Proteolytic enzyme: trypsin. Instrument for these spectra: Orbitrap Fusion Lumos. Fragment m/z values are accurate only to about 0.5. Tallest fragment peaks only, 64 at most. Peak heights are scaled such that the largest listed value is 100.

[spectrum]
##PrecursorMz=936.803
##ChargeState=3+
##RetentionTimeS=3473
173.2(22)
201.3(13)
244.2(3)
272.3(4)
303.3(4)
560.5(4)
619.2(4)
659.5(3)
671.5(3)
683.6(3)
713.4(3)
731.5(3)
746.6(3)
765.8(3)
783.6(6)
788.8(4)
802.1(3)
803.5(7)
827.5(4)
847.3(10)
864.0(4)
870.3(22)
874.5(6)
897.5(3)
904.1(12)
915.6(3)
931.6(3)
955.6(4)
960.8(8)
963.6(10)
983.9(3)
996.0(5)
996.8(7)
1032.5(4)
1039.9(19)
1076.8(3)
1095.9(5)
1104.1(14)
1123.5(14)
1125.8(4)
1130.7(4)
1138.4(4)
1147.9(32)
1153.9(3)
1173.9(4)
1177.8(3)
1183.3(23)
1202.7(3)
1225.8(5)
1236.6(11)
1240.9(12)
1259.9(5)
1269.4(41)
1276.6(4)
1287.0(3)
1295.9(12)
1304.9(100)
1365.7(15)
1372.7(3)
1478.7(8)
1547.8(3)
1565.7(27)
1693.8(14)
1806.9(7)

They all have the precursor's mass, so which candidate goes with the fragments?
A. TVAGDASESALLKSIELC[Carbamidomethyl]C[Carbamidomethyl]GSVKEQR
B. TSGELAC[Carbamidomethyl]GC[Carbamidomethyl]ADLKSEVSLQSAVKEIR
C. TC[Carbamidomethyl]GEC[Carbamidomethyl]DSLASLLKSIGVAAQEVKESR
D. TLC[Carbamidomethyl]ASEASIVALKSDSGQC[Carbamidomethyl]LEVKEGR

Select A (TVAGDASESALLKSIELC[Carbamidomethyl]C[Carbamidomethyl]GSVKEQR). Match counts for b and y ions: 31 for A, 3 for B, 5 for C and 2 for D.

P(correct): 0.99
Assigned peaks: 173.2 -> a2, 201.3 -> b2, 244.2 -> a3, 272.3 -> b3, 303.3 -> y2, 560.5 -> y4, 659.5 -> y5, 731.5 -> b8, 746.6 -> y6, 783.6 -> y13^2, 803.5 -> y7, 847.3 -> y14^2, 870.3 -> y24^3, 904.1 -> y15^2, 960.8 -> y16^2, 963.6 -> y8, 996.0 -> y17^2, 1039.9 -> y18^2, 1104.1 -> y19^2, 1123.5 -> y9, 1147.9 -> y20^2, 1183.3 -> y21^2, 1236.6 -> y10, 1240.9 -> y22^2, 1269.4 -> y23^2, 1295.9 -> y24-H2O^2, 1304.9 -> y24^2, 1365.7 -> y11, 1478.7 -> y12, 1547.8 -> y13-H2O, 1565.7 -> y13, 1693.8 -> y14, 1806.9 -> y15